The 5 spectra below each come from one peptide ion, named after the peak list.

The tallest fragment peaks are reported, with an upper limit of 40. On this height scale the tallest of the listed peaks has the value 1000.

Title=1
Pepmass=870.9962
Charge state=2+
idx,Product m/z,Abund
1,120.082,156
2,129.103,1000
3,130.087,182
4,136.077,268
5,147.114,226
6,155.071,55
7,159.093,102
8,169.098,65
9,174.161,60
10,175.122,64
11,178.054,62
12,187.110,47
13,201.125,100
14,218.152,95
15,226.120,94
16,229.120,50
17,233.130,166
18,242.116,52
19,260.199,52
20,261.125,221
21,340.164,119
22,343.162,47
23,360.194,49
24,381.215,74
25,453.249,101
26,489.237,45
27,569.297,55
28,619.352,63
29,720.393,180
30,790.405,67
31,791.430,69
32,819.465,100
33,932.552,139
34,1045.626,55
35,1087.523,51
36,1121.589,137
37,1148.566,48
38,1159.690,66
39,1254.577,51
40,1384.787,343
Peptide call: DLKPQNILVTSSGQIK, 99%
Mods: none; Elemental formula: C76H133N21O25; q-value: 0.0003; Precursor neutral mass: 1739.978 Da
Peaks accounted for: 129.103 = y1-H2O; 130.087 = y1-NH3; 147.114 = y1; 201.125 = a2; 229.120 = b2; 260.199 = y2; 340.164 = int(PQN); 453.249 = int(PQNI); 619.352 = y6; 720.393 = y7; 819.465 = y8; 932.552 = y9; 1045.626 = y10; 1159.690 = y11; 1384.787 = y13

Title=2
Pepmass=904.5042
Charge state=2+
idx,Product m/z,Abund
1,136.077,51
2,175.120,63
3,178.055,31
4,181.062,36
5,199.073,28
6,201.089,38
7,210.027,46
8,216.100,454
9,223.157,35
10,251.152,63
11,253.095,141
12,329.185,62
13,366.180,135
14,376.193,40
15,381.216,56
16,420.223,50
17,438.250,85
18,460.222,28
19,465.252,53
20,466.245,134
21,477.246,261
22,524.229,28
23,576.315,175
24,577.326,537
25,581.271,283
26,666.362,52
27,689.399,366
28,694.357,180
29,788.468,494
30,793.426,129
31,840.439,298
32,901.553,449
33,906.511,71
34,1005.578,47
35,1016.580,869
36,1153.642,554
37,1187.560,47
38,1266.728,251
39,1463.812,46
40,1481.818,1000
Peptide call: LDKAQIHDVVLVGGSTR, 90%
Mods: none; Elemental formula: C78H134N24O25; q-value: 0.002; Precursor neutral mass: 1806.994 Da
Peaks accounted for: 175.120 = y1; 420.223 = y4; 460.222 = y5-NH3; 477.246 = y5; 576.315 = y6; 689.399 = y7; 788.468 = y8

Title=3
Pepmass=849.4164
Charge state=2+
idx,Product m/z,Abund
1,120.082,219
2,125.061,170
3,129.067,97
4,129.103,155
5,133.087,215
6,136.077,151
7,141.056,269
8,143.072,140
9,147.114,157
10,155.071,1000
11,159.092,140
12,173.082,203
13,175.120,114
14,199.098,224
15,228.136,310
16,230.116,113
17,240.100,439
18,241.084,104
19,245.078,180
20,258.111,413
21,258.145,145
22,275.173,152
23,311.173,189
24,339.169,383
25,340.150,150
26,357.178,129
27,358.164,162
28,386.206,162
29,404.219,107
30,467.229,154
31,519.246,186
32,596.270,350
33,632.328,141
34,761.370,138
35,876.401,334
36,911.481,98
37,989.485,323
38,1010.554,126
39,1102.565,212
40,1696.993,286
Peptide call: [-17.0265]-QQVQELLDELDEQK, 99%
Mods: cyclisation to pyroglutamate on the N-terminus; Elemental formula: C72H116N18O29; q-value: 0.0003; Precursor neutral mass: 1696.818 Da
Peaks accounted for: 129.103 = y1-H2O; 147.114 = y1; 228.136 = int(QV); 230.116 = int(QE-CO); 240.100 = b2; 245.078 = int(DE); 258.111 = int(QE); 258.145 = y2-NH3; 275.173 = y2; 311.173 = a3; 339.169 = b3; 340.150 = int(LDE-H2O); 357.178 = int(VQE); 358.164 = int(LDE); 386.206 = y3-H2O; 404.219 = y3; 467.229 = b4; 519.246 = y4; 596.270 = b5; 632.328 = y5; 761.370 = y6; 876.401 = y7; 989.485 = y8; 1102.565 = y9

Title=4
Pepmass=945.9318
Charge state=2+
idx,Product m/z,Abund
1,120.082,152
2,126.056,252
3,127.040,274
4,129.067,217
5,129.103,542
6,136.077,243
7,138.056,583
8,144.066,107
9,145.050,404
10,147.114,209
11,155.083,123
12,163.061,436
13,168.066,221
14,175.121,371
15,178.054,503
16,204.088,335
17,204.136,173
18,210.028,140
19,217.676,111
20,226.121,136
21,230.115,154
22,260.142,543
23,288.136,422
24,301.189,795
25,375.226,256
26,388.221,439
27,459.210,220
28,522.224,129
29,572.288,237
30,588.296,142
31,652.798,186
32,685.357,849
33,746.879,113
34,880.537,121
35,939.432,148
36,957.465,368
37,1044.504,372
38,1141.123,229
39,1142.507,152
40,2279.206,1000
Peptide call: TWTQGC[+57.0215]LSGGGTPAESPGK, 99%
Mods: carbamidomethylation on C6; Elemental formula: C79H123N23O29S; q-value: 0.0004; Precursor neutral mass: 1889.849 Da
Peaks accounted for: 129.103 = y1-H2O; 147.114 = y1; 204.136 = y2; 260.142 = a2; 288.136 = b2; 301.189 = y3; 388.221 = y4; 588.296 = y6; 685.357 = y7; 957.465 = y11; 1044.504 = y12

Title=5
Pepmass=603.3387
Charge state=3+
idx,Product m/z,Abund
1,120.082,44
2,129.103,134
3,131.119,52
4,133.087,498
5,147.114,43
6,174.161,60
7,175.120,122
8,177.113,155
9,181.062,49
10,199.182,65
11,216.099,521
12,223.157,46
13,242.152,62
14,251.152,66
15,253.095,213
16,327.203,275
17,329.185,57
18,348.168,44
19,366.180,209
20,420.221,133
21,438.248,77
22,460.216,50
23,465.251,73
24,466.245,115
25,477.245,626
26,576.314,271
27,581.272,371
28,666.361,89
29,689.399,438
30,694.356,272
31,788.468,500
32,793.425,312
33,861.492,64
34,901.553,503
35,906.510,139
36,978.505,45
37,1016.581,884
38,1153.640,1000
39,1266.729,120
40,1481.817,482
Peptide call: LDKAQIHDVVLVGGSTR, 90%
Mods: none; Elemental formula: C78H134N24O25; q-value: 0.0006; Precursor neutral mass: 1806.994 Da
Peaks accounted for: 175.120 = y1; 327.203 = int(LVGG); 366.180 = int(IHD); 420.221 = y4; 460.216 = y5-NH3; 465.251 = int(IHDV); 477.245 = y5; 576.314 = y6; 689.399 = y7; 788.468 = y8

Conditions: The specimen is from Homo sapiens. Proteolysis was carried out with trypsin. Measured on Q Exactive. Fragment m/z values are singly charged equivalents where a charge could be assigned, and as recorded otherwise.